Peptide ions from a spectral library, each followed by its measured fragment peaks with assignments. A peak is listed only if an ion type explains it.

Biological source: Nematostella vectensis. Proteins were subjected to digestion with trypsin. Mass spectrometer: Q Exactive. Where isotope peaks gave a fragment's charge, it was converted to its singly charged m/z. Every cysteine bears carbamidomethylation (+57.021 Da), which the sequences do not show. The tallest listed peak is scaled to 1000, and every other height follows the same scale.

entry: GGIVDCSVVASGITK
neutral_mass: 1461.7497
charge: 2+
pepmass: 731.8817
mz_array: [129.1024, 200.1402, 228.1340, 230.1495, 248.1607, 299.2076, 327.2013, 359.1930, 418.2664, 505.3018, 576.3352, 675.4023, 774.4723, 861.5087, 1021.5340, 1136.5605]
intensity_array: [266, 187, 987, 101, 204, 103, 135, 356, 123, 193, 443, 540, 178, 237, 336, 1000]
ion: ["y1-H2O", "a3", "b3", "y2-H2O", "y2", "a4", "b4", "int(SGIT)", "y4", "y5", "y6", "y7", "y8", "y9", "y10", "y11"]
Assignment confidence: confident

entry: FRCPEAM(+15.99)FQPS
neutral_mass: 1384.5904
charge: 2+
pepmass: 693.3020
mz_array: [101.0716, 102.0552, 106.0501, 120.0811, 203.1027, 276.1337, 690.3019, 761.3317, 844.3740, 908.3753, 991.4460, 1027.4464, 1055.4377, 1119.5028, 1155.5035, 1183.5051]
intensity_array: [125, 52, 66, 354, 1000, 67, 90, 102, 111, 262, 52, 135, 223, 319, 148, 177]
ion: ["Imm-Q", "Imm-E", "y1", "Imm-F", "y2", "int(FQ)", "b5", "b6", "b7-CH4SO", "b7", "b8-CH4SO", "a8", "b8", "b9-CH4SO", "a9", "b9"]
Assignment confidence: confident

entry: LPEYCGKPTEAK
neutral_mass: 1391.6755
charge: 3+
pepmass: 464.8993
mz_array: [102.0553, 129.1023, 130.0865, 133.0430, 136.0757, 147.1127, 181.0968, 183.1490, 199.1075, 200.1395, 211.1440, 218.1499, 227.1023, 273.1503, 310.1402, 328.1497, 390.1650, 545.2932, 730.4057, 890.4412, 1053.5013, 1164.5336, 1182.5430, 1279.5968]
intensity_array: [57, 315, 64, 27, 610, 100, 37, 42, 119, 51, 25, 167, 153, 48, 24, 29, 41, 173, 59, 85, 250, 123, 153, 1000]
ion: ["Imm-E", "y1-H2O", "y1-NH3", "Imm-C(cam)", "Imm-Y", "y1", "int(PT-H2O)", "a2", "int(PT)", "y2-H2O", "b2", "y2", "int(PE)", "y5²⁺", "int(PTE-H2O)", "int(PTE)", "int(PEY)", "y5", "y7", "y8", "y9", "y10-H2O", "y10", "y11"]
Assignment confidence: confident

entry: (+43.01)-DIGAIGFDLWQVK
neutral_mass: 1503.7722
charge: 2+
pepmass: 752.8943
mz_array: [120.0808, 129.1022, 130.0864, 147.1128, 159.0397, 159.0916, 171.1132, 228.1349, 242.1498, 244.1301, 246.1811, 272.1243, 311.1349, 329.1452, 356.2289, 357.2151, 374.2391, 382.1746, 400.1822, 433.2108, 513.2678, 560.3177, 570.2868, 673.4080, 788.4288, 935.4903, 992.5159, 1105.6025, 1176.6293, 1233.6631]
intensity_array: [251, 118, 69, 150, 30, 34, 74, 24, 102, 35, 43, 220, 71, 1000, 86, 41, 101, 69, 664, 37, 75, 133, 30, 37, 94, 86, 635, 232, 25, 97]
ion: ["Imm-F", "y1-H2O", "y1-NH3", "y1", "b1", "Imm-W", "int(IG)", "int(QV)", "int(IGA)", "a2", "y2", "b2", "b3-H2O", "b3", "y3-H2O", "y3-NH3", "y3", "b4-H2O", "b4", "int(IGFD)", "b5", "y4", "b6", "y5", "y6", "y7", "y8", "y9", "y10", "y11"]
Assignment confidence: fairly confident